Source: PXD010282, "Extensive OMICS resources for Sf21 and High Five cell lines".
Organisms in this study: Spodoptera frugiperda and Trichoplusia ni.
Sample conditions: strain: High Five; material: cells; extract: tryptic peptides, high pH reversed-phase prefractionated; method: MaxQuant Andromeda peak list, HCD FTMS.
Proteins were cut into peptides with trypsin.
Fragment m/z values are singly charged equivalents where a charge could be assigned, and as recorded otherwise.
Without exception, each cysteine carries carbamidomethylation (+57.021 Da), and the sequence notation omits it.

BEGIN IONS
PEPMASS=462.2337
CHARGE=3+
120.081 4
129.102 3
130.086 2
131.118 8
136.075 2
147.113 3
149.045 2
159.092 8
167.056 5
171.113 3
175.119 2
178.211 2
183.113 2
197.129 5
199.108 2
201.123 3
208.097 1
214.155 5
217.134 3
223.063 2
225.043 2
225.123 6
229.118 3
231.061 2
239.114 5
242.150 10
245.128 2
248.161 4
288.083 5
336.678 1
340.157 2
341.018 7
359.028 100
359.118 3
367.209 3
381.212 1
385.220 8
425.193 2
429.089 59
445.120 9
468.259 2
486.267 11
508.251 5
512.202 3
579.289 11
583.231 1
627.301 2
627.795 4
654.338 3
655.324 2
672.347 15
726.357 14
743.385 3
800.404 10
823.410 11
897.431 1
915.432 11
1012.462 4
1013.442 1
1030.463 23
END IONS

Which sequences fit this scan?
LQIDDGAWTHTK (near certain)

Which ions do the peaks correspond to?
147.11 [y(1)+], 248.16 [y(2)+], 385.22 [y(3)+], 486.27 [y(4)+], 672.35 [y(5)+], 336.68 [y(5)++], 743.39 [y(6)+], 800.40 [y(7)+], 915.43 [y(8)+], 1030.46 [y(9)+], 242.15 [b(2)+], 129.10 [y(1)-H2O+], 130.09 [y(1)-NH3+], 367.21 [y(3)-H2O+], 468.26 [y(4)-H2O+], 654.34 [y(5)-H2O+], 655.32 [y(5)-NH3+], 726.36 [y(6)-NH3+], 897.43 [y(8)-H2O+], 1013.44 [y(9)-NH3+], 627.30 [y(11)-H2O++], 627.80 [y(11)-NH3++], 225.12 [b(2)-NH3+], 214.16 [a(2)+], 288.08 [internal DDG], 359.12 [internal DDGA], 425.19 [internal WTH], 159.09 [imm W]

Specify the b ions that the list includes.
b2.

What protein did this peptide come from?
NAD(+) kinase (LOC113504343, A0A7E5WPZ8, Trichoplusia ni), residues 284 to 295.

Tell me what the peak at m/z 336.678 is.
It is y(5)++ at m/z 336.678: the last 5 residues (WTHTK), charge 2+.

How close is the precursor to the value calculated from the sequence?
Calculated m/z: 462.2334; error: +0.7 ppm.